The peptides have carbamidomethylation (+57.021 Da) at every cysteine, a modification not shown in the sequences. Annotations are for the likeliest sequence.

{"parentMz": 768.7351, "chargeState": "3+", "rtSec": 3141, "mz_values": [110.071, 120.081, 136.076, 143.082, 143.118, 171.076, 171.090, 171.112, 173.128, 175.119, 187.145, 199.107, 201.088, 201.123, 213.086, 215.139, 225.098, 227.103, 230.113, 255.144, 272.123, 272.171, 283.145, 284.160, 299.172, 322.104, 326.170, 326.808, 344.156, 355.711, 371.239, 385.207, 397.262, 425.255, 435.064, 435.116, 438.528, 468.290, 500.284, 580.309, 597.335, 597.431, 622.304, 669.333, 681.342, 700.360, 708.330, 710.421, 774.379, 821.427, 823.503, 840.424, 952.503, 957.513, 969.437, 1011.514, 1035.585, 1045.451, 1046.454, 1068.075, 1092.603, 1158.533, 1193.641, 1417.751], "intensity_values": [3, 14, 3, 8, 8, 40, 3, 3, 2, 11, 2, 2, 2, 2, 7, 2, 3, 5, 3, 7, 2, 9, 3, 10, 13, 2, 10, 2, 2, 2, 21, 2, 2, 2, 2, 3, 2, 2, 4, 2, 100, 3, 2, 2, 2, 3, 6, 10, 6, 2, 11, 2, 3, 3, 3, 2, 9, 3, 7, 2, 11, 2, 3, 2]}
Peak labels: y1+ 175.119 | y2+ 272.171 | y3+ 371.239 | y4+ 500.284 | y5+ 597.335 | y5++ 299.172 | y6+ 710.421 | y6++ 355.711 | y7+ 823.503 | y9+ 1035.585 | y10+ 1092.603 | y11+ 1193.641 | y13+ 1417.751 | b1+ 171.076 | b2+ 284.160 | b3+ 385.207 | b6+ 774.379 | y2-NH3+ 255.144 | y5-NH3+ 580.309 | y13-H2O++ 700.360 | a1+ 143.082 | LS-CO internal 173.128 | LT-CO internal 187.145 | PE-CO internal 199.107 | LS internal 201.123 | PD internal 213.086 | LT internal 215.139 | SH internal 225.098 | PE internal 227.103 | TQ internal 230.113 | PDL internal 326.170 | TQN internal 344.156 | imm H 110.071 | imm F 120.081
Proposed peptide: (+42.01)-QLTQNFLSHTGPDLIPEVPR (secure, 99%)
Modifications: acetylation on the N-terminus; Molecular formula: C103H162N28O32; Theoretical neutral mass: 2303.1910 Da; Error: -3.3 ppm; Intensity explained: 80%; Bond coverage: 15 of 19; Protein match: G protein-coupled receptor kinase 6 (GRK6, P43250); Position in protein: 104-123; Protein's organism: Homo sapiens; Neutral mass: 2303.183 Da; Stretches of unproven order: Q4-F6, S8-H9, P12-D13

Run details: Sample from Homo sapiens. Proteins were digested with trypsin. The technique used to fragment the peptides was HCD.